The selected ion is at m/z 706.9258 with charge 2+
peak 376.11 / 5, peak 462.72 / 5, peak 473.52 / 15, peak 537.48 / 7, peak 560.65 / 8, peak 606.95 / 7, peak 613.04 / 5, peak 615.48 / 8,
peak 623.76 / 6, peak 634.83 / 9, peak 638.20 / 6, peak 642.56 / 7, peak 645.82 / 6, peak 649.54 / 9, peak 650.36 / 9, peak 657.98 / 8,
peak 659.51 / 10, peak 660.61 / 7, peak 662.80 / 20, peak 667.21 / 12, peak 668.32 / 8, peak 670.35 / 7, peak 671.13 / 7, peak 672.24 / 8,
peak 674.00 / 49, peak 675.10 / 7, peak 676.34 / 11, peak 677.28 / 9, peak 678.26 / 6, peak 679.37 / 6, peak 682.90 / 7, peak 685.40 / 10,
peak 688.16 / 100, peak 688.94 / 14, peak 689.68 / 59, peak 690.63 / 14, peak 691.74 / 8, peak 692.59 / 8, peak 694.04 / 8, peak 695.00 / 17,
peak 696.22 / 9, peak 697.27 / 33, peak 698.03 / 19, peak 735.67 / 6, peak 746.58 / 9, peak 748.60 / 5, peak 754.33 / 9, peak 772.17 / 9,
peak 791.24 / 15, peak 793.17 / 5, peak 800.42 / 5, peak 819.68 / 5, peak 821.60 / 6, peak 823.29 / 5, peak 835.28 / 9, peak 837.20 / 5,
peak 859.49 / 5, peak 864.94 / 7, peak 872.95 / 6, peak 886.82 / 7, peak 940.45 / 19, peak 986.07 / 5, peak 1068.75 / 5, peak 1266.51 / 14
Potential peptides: {"ANILAAISVSNVLK": 0.99}
Molecular formula: C63H113N17O19
Mass error: -2.0 ppm
Explained intensity: 13%
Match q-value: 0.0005
Species: Trypanosoma brucei
Neutral mass: 1411.837 Da
Explained peaks: 659.51 y_6; 746.58 y_7 +S; 859.49 y_8 +I; 667.21 b_7; 754.33 b_8 +S; 940.45 b_10 +VS; 1266.51 b_13 +NVL; 650.36 b_7-17; 835.28 b_9-18

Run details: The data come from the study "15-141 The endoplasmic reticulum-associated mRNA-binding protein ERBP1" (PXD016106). Sample source (organism): Trypanosoma brucei. The study characterises the Trypanosoma brucei ER-associated mRNA-binding protein ERBP1. Proteins co-purifying with TAP-tagged ERBP1 from bloodstream-form cells were identified by LC-MS in three independent experiments, with TAP-GFP cell lines as control. Recorded for this sample: material: bloodstream-form cells, affinity-purified protein complexes; extract: tandem affinity purification eluate. The enzyme used for digestion was trypsin. Acquisition details: instrument LTQ Orbitrap, fragmentation CID. Fragments were measured at unit resolution, so match them within 0.5 m/z.